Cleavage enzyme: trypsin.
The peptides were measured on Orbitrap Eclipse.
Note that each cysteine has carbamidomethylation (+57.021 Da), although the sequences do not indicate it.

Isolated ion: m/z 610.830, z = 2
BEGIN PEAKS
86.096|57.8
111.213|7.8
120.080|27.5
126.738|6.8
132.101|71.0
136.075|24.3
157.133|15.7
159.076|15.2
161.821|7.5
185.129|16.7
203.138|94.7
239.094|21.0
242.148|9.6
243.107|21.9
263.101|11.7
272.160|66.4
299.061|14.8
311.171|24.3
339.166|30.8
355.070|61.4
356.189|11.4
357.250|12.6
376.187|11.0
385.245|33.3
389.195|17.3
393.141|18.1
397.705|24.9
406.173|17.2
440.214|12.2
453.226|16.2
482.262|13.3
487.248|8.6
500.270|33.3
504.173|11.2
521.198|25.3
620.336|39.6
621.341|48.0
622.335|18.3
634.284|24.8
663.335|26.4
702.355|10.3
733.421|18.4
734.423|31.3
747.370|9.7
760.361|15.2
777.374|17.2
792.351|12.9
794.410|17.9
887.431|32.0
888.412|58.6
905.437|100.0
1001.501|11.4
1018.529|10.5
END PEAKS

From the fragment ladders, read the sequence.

Charge 2+ and m/z 610.830 put the neutral mass of the precursor at 1219.645 Da.

In the b series, reading runs from the N-terminus and begins at a proton (1.007):
b2 159.076: +158.069 = a gap consistent with A + S, or G + T
b3 272.160: +113.084 = L/I
b4 385.245: +113.085 = L/I
b5 500.270: +115.025 = D
b6 663.335: +163.065 = Y
b7 777.374: +114.039 = N
b8 905.437: +128.063 = Q
b9 1018.529: +113.092 = L/I
MH+ - H2O - last b ion: 184.11 = a gap consistent with A + L/I

Sequence with mass gaps: [158.069]LLDYNQL[184.11]. Mass does not tell L from I, so L stands for either.

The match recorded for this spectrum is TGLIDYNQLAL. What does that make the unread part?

Gap 158.069 -> TG (158.069)
Gap 184.11 -> AL (184.121)
The peptide's calculated mass is 1219.645 Da.

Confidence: 99%
Fragment ions: imm(L/I) (86.096) | y1 (132.101) | imm(Y) (136.075) | b2 (159.076) | y2-H2O (185.129) | y2 (203.138) | internal-QL (242.148) | internal-NQ (243.107) | b3 (272.160) | internal-NQL (356.189) | a4 (357.250) | b4 (385.245) | internal-DYN (393.141) | internal-YNQ (406.173) | b5-H2O (482.262) | b5 (500.270) | internal-DYNQ (521.198) | b6 (663.335) | b7-NH3 (760.361) | b7 (777.374) | b8-H2O (887.431) | b8-NH3 (888.412) | b8 (905.437) | b9-NH3 (1001.501) | b9 (1018.529)